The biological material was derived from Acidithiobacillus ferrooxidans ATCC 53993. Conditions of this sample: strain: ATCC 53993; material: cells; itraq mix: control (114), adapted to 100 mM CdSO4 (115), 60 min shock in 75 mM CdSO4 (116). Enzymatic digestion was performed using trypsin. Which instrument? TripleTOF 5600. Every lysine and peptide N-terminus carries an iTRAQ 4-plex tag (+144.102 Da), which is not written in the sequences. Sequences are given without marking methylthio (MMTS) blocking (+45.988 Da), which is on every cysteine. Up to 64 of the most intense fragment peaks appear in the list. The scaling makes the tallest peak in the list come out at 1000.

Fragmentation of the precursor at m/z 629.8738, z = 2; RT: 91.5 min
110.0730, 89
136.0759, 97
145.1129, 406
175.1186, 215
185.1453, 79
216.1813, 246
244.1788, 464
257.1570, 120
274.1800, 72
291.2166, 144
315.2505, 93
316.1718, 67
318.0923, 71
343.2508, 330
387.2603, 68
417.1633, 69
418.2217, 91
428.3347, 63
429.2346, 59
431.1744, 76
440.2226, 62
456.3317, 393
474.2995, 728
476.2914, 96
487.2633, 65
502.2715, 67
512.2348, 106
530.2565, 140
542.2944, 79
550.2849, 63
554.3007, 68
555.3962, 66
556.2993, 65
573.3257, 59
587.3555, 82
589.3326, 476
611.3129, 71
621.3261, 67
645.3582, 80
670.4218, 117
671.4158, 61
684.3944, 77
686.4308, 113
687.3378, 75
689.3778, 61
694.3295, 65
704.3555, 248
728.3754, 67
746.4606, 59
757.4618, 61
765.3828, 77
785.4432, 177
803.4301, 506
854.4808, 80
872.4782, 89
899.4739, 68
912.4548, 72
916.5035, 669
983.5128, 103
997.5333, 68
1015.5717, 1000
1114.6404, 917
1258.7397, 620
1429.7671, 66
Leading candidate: VVLVDDSIVR [confident]
Modifications: only the fixed ones | Chemical formula: C53[13C]3H99N14[15N]O17 | Matched intensity: 63% | Backbone bonds with an ion: 8 of 9 | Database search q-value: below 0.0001 | From protein: Amidophosphoribosyltransferase (purF, A0A2W1KBK3) | Position in protein: 361-370 | Residues whose order the peaks leave open: I8-V9
Identified fragments:
* 175.1186 = y1
* 474.2995 = y4
* 589.3326 = y5
* 704.3555 = y6
* 803.4301 = y7
* 916.5035 = y8
* 1015.5717 = y9
* 244.1788 = b1
* 343.2508 = b2
* 456.3317 = b3
* 555.3962 = b4
* 670.4218 = b5
* 785.4432 = b6
* 872.4782 = b7
* 257.1570 = y2-NH3
* 687.3378 = y6-NH3
* 899.4739 = y8-NH3
* 854.4808 = b7-H2O
* 216.1813 = a1
* 315.2505 = a2
* 428.3347 = a3
* 1258.7397 = p
* 318.0923 = int(DDS)
* 417.1633 = int(VDDS)
* 431.1744 = int(DDSI)